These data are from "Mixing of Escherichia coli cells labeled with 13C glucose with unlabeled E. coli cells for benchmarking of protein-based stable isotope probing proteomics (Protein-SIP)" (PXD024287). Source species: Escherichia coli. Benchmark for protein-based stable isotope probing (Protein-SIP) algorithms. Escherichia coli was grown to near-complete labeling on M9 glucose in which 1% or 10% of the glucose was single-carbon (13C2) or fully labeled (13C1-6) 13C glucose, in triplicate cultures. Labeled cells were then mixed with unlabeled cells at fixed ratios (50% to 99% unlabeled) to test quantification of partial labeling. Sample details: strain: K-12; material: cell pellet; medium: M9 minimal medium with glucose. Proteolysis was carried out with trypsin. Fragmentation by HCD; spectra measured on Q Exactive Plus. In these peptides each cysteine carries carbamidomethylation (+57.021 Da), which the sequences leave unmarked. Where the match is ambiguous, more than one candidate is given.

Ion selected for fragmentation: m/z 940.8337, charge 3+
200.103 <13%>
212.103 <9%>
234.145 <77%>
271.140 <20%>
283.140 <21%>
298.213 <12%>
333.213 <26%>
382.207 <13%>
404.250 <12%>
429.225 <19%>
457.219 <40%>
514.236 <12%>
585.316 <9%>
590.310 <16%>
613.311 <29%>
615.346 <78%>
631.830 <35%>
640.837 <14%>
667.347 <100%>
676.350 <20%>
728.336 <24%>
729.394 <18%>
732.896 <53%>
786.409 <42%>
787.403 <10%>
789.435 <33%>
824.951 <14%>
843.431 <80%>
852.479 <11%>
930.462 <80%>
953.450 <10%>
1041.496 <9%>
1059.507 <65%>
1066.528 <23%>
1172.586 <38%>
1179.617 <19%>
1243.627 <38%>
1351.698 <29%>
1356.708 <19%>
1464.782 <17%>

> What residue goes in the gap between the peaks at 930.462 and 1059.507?
Spacing 129.045 -> glutamate (E), residue mass 129.043.

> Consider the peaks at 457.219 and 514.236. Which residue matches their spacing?
The residue mass of glycine (G) is 57.021, which matches the gap of 57.017.

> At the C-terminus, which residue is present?
Lysine, written K.

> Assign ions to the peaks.
234.145 y2 +SK | 333.213 y3 +V | 404.250 y4 +A | 615.346 y6 +PN | 729.394 y7 +N | 786.409 y8 +G | 843.431 y9 +G | 930.462 y10 +S | 1059.507 y11 +E | 1172.586 y12 +I | 1243.627 y13 +A | 1356.708 y14 +I | 200.103 b3 +AGA | 271.140 b4 +A | 457.219 b5 +W | 514.236 b6 +G | 613.311 b7 +V | 728.336 b8 +D | 953.450 b10 +PQ | 1066.528 b11 +L | 1179.617 b12 +I | 1351.698 b14 +TA | 1464.782 b15 +I | 1041.496 y11-H2O | 429.225 a5 | 585.316 a7 | 212.103 int(NP) | 283.140 int(PNA) | 298.213 int(AII) | 382.207 int(PNAV)

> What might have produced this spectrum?
AGAAWGVDPQLITAIIAIESGGNPNAVSK
ID confidence: 0.99

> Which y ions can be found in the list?
y2, y3, y4, y6, y7, y8, y9, y10, y11, y12, y13 and y14.

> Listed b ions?
b3, b4, b5, b6, b7, b8, b10, b11, b12, b14 and b15.